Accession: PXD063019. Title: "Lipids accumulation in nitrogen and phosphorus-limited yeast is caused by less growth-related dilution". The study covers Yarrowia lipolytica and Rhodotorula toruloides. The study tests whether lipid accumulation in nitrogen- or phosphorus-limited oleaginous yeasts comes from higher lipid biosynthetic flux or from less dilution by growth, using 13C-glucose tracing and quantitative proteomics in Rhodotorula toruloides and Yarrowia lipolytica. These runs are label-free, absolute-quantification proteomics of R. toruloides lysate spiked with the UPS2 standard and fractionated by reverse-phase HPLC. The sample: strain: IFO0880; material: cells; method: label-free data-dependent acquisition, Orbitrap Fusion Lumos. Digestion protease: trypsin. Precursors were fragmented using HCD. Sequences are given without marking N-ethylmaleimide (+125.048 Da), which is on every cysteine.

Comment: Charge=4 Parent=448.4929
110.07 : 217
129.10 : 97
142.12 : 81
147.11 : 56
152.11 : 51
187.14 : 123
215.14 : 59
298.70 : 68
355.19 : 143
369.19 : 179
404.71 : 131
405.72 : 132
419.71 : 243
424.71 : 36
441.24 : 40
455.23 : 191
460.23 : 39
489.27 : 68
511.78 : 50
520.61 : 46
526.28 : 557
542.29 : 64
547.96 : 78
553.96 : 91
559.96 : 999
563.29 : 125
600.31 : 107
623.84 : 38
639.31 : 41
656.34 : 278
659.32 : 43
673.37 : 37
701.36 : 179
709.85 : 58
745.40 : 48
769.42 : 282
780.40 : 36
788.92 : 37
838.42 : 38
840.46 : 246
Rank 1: LTSSRPTAHALNEH(ox)IK 70%
Measured neutral mass: 1789.942 Da
Marked peaks: y_15(3+) (559.96); y_14(3+) (526.28); y_6 (769.42); y_5 (656.34); y_7 (840.46); immonium H (110.07); a_2 (187.14); y_1-18 (129.10); y_8(2+) (489.27); y_4 (542.29); b_2 (215.14); y_1 (147.11); b_10(2+) (511.78); y_13(2+) (745.40); y_5-17 (639.31); y_11(2+) (623.84); y_14(2+) (788.92)